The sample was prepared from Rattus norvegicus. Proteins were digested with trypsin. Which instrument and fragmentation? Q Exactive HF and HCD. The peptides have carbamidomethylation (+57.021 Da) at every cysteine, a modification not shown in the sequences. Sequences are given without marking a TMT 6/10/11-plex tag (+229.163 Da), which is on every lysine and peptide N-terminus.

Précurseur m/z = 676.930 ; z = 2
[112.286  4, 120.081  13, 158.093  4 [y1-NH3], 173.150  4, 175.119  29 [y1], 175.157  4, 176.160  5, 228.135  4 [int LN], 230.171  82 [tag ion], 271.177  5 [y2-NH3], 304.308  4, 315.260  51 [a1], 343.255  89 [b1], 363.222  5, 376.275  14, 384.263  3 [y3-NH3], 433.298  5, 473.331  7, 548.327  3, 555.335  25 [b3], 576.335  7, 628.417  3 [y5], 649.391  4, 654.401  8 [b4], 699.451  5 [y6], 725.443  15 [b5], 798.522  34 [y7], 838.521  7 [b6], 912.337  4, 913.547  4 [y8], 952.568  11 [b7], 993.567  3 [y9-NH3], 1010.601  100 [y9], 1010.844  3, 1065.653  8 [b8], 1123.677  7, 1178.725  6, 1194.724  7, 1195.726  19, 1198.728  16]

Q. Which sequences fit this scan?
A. LPDVALNLLR
Chance of being right: 0.99

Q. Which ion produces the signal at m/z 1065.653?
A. Ion b8 is the peak at m/z 1065.653: the first 8 residues (LPDVALNL), charge 1+.

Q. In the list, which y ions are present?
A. y1, y5, y6, y7, y8 and y9.

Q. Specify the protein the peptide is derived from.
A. Myb-binding protein 1A (Mybbp1a, O35821), residues 262 to 271.

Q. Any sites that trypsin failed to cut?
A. Missed cleavages: none.